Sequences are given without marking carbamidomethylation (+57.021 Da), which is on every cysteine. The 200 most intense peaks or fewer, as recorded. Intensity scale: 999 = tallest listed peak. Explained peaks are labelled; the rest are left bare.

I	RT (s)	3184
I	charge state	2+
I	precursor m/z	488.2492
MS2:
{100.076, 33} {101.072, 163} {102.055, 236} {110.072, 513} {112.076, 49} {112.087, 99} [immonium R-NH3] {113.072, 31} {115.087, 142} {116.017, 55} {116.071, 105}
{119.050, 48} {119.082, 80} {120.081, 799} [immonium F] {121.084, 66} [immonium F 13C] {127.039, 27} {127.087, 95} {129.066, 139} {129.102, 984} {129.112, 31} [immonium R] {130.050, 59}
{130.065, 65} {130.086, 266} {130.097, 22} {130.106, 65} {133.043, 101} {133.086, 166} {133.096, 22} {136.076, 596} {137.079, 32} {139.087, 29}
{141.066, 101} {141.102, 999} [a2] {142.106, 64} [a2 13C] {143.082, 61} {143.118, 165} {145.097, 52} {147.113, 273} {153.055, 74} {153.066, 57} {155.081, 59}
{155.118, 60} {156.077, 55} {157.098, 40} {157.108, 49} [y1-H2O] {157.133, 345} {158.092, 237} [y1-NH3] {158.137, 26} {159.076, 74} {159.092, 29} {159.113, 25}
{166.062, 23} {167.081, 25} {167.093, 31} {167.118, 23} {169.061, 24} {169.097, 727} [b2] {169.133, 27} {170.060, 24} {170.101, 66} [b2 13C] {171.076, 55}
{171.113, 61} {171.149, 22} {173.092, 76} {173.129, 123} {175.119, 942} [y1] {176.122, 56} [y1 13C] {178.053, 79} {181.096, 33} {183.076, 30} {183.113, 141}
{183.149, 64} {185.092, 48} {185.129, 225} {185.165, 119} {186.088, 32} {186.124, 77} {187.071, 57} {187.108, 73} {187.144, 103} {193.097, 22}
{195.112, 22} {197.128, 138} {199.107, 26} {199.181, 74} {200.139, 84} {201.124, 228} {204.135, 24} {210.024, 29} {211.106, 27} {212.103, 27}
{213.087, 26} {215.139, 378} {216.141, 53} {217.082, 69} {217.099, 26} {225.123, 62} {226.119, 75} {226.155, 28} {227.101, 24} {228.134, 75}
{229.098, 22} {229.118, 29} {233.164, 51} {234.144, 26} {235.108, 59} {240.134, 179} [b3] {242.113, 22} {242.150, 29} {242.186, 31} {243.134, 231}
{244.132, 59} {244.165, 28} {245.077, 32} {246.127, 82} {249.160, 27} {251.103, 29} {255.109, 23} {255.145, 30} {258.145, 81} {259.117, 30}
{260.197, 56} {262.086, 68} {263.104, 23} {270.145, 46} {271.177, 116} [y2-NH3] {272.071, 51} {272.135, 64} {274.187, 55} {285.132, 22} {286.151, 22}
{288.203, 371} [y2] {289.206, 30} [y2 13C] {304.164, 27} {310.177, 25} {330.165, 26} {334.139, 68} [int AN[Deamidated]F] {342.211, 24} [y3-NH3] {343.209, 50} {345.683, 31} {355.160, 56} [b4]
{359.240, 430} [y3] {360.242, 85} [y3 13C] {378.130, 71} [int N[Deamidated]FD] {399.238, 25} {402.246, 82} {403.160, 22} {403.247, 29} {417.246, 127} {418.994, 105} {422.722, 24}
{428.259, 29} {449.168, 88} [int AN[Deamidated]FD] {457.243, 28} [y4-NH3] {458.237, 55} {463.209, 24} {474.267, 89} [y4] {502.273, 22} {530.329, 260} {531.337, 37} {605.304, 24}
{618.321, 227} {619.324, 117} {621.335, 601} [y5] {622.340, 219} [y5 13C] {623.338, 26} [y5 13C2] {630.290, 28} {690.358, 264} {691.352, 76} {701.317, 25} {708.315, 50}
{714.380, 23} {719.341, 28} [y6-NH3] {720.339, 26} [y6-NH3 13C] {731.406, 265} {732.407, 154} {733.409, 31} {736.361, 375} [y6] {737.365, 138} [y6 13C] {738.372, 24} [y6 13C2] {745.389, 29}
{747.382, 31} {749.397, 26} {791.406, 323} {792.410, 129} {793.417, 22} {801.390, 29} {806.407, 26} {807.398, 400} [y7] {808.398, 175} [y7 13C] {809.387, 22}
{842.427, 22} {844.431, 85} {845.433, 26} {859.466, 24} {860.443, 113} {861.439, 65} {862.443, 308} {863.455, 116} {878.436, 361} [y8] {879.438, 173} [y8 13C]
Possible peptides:
1. PAAN[Deamidated]FDAIR, probability 99%
Modified residues: deamidation on N4 | Chemical formula: C43H66N12O14 | Calculated mass: 974.4821 Da | Matched intensity: 38% | Backbone bonds with an ion: 8 of 8 | Protein: Annexin A7 (ANXA7, P20073) | Protein positions: 181-189 | Species: Homo sapiens | Order not shown by the fragments: none

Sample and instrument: Sample organism: Homo sapiens. The sample: material: peripheral blood mononuclear cells; treatment: inflammatory stimulation; extract: cytoplasmic protein fraction; method: Q Exactive, shotgun LC-MS/MS. The peptides come from proteins digested with trypsin. Fragmentation = HCD.